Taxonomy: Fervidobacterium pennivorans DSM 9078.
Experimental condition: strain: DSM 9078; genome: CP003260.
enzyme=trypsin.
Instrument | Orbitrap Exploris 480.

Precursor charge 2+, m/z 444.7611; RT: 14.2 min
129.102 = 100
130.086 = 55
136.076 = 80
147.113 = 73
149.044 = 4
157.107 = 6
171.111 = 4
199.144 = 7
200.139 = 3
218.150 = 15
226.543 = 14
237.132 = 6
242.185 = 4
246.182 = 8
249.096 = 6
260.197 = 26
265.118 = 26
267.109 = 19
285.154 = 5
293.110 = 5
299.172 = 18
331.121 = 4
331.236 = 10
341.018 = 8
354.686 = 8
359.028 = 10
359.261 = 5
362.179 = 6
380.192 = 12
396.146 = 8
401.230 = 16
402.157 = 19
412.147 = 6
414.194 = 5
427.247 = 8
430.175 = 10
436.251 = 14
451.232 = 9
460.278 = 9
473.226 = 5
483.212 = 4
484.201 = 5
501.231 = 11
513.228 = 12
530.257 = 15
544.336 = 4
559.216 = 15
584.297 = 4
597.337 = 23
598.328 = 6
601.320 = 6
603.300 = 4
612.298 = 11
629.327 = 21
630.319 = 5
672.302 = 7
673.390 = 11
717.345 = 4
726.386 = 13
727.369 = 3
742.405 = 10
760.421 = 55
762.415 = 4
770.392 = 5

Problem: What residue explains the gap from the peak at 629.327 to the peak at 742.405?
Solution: The interval measures 113.078 and matches leucine or isoleucine (L/I), residue mass 113.084.

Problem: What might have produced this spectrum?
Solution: KSENAVIK, almost certain

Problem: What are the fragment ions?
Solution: y1-18 = 129.102; y1 = 147.113; y1-17 = 130.086; y7 = 760.421; y2 = 260.197; b6 = 629.327; b5 = 530.257; precursor-17(2+) = 436.251; b5-17 = 513.228; b6-17 = 612.298; y6 = 673.390; b7 = 742.405; y3 = 359.261; int. NAV = 285.154; y2-18 = 242.185
Likely interfering peptide: YEHEIAK (2+, m/z 445.22): y2 = 218.150; y3 = 331.236; b3 = 430.175; y4 = 460.278; b4 = 559.216; y5 = 597.337; b5 = 672.302